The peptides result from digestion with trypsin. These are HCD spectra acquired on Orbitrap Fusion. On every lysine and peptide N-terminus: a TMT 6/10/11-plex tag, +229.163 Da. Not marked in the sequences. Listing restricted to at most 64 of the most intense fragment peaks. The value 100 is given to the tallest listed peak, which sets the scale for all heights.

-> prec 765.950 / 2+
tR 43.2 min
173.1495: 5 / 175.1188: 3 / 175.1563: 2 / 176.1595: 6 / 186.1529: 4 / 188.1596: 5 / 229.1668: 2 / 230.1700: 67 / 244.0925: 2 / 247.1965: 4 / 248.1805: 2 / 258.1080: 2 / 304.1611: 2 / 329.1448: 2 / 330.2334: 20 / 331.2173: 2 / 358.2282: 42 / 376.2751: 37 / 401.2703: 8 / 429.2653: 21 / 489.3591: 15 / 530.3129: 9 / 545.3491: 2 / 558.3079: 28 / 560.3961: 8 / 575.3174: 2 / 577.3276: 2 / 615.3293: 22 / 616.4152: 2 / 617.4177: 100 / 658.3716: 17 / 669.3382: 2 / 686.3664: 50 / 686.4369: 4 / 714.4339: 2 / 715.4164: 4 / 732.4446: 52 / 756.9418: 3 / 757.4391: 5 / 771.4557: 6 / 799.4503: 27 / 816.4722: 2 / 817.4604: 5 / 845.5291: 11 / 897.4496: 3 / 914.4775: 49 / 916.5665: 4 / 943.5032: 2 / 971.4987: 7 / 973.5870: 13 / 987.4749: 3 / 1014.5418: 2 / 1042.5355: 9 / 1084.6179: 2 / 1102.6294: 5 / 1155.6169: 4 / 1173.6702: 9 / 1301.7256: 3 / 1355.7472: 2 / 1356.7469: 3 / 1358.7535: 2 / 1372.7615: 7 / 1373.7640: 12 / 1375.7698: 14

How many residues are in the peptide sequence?
The peptide has 11 residues.

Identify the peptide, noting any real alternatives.
QAEGAIDGALK [99%]

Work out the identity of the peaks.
{"617.4177": "y(4)", "230.1700": "cleaved tag", "732.4446": "y(5)", "686.3664": "b(5)", "914.4775": "b(7)", "358.2282": "b(1)", "376.2751": "y(1)", "558.3079": "b(3)", "799.4503": "b(6)", "615.3293": "b(4)", "429.2653": "b(2)", "330.2334": "a(1)", "658.3716": "a(5)", "489.3591": "y(2)", "973.5870": "y(8)", "845.5291": "y(6)", "530.3129": "a(3)", "1173.6702": "y(10)", "1042.5355": "b(9)", "560.3961": "y(3)", "401.2703": "a(2)", "971.4987": "b(8)", "771.4557": "a(6)", "757.4391": "p-NH3++", "1102.6294": "y(9)", "715.4164": "y(5)-NH3", "1155.6169": "b(10)", "916.5665": "y(7)", "756.9418": "p-H2O++", "897.4496": "b(7)-NH3", "714.4339": "y(5)-H2O", "1014.5418": "a(9)", "258.1080": "int AEG", "329.1448": "int AEGA", "1084.6179": "y(9)-H2O", "669.3382": "b(5)-NH3", "244.0925": "int DGA", "943.5032": "a(8)"}

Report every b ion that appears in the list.
b1, b2, b3, b4, b5, b6, b7, b8, b9 and b10.